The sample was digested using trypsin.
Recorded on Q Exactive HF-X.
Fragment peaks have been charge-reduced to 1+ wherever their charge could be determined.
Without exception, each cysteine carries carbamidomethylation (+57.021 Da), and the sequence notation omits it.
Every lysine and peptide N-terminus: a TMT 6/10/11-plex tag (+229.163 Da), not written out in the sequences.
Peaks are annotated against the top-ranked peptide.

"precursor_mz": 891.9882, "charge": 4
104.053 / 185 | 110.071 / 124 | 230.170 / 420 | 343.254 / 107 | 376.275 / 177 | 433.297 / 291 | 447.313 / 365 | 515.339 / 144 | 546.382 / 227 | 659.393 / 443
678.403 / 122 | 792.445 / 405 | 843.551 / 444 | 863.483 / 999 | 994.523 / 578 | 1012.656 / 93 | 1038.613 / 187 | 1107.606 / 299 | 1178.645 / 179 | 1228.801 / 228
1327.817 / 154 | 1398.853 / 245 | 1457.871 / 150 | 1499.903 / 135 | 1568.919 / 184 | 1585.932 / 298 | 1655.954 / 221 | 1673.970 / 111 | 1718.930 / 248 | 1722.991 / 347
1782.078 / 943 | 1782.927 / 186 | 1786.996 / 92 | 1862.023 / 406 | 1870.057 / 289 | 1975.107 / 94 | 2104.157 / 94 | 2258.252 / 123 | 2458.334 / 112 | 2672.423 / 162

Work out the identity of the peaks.
y1 +K = 376.275, y2 +A = 447.313, y4 +PD = 659.393, y7 +VKI = 1228.801, y9 +ND = 1457.871, y10 +Q = 1585.932, y11 +H = 1722.991, y12 +F = 1870.057, y16 = 2258.252, y18 +AE = 2458.334, b3 +AIT = 515.339, b4 +Y = 678.403, b5 +N = 792.445, b6 +A = 863.483, b7 +M = 994.523, b8 +L = 1107.606, b9 +A = 1178.645, Imm-M = 104.053, Imm-H = 110.071, cleaved tag = 230.170

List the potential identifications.
AITYNAMLAETSTVFHQNDVKIPDAK 0.98

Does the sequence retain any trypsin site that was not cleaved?
1: after K21.

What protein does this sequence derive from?
Transmembrane protein 70, mitochondrial (TMEM70, Q9BUB7), residues 181 to 206.

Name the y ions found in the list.
y1, y2, y4, y7, y9, y10, y11, y12, y16 and y18.

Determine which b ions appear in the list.
b3, b4, b5, b6, b7, b8 and b9.